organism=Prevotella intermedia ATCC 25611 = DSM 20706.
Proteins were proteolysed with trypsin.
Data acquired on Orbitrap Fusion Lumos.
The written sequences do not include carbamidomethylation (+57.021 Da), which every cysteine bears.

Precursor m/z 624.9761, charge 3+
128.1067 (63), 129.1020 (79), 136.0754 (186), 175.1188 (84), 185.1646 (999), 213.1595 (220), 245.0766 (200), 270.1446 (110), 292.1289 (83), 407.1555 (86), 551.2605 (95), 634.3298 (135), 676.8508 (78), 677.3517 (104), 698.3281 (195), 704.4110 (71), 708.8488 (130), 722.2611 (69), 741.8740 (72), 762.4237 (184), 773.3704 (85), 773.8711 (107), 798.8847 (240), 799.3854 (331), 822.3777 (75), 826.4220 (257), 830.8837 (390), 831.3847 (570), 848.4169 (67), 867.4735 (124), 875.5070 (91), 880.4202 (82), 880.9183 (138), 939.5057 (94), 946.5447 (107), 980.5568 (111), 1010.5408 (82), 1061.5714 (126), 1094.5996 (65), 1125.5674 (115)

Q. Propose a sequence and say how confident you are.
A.
1. LVDEYQDAIKFTM[+15.9949]QR [confident]

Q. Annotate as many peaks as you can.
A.
  136.0754 immonium Y
  175.1188 y(1)
  185.1646 a(2)
  213.1595 b(2)
  245.0766 internal DE
  292.1289 internal YQ
  407.1555 internal YQD
  551.2605 y(4)
  634.3298 y(5)-64
  676.8508 y(11)-64^2+
  677.3517 y(11)-64^2+ M+1
  698.3281 y(5)
  708.8488 y(11)^2+
  762.4237 y(6)-64
  773.3704 y(12)^2+
  773.8711 y(12)^2+ M+1
  798.8847 y(13)-64^2+
  799.3854 y(13)-64^2+ M+1
  822.3777 y(13)-17^2+
  826.4220 y(6)
  830.8837 y(13)^2+
  831.3847 y(13)^2+ M+1
  848.4169 y(14)-64^2+
  875.5070 y(7)-64
  880.4202 y(14)^2+
  880.9183 y(14)^2+ M+1
  939.5057 y(7)
  946.5447 y(8)-64
  1010.5408 y(8)
  1061.5714 y(9)-64
  1125.5674 y(9)